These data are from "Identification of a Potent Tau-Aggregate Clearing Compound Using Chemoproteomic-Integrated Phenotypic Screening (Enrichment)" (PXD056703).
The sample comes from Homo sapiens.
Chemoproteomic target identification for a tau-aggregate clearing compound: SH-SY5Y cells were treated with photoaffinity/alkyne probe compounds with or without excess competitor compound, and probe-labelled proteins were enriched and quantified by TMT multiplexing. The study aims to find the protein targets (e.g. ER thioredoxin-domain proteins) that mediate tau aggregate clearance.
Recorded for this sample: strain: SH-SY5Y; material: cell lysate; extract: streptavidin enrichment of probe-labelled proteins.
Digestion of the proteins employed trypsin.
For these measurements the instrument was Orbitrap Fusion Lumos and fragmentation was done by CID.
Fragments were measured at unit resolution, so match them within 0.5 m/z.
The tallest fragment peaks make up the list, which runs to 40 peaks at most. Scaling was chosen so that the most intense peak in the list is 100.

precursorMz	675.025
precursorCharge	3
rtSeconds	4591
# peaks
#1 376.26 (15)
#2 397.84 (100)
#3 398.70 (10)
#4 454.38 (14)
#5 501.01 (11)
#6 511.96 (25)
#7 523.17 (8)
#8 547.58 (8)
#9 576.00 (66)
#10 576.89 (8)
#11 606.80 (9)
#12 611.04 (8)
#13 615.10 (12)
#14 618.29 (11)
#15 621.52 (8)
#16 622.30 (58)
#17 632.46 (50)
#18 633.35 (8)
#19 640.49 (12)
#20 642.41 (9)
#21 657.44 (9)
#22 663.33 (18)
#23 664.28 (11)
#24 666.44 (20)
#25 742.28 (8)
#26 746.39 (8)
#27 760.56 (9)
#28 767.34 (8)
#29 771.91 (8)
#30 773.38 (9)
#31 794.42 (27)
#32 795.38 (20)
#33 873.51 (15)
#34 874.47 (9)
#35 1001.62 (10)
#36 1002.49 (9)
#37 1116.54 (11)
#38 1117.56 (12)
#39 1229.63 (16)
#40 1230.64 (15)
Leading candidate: LASTNSSVLGADLPSSM[Oxidation]K[TMT6plex] (fairly high)
PTMs: oxidation on M17 and a TMT 6/10/11-plex tag on K18
Molecular formula: C82[13C]4H148N21[15N]O31S
Monoisotopic mass: 2022.0506 Da
Intensity explained: 55%
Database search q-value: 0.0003
Precursor neutral mass: 2022.053 Da
Stretches of unproven order: L1-V8, P14-S16
Ion assignments: 376.26 (y1+), 523.17 (y2+), 794.42 (y5+), 397.84 (y5++), 454.38 (y6++), 511.96 (y7++), 547.58 (y8++), 576.00 (y9++), 632.46 (y10++), 873.51 (b9+), 1001.62 (b11+), 1116.54 (b12+), 1229.63 (b13+), 874.47 (b9+ isotope), 1230.64 (b13+ isotope)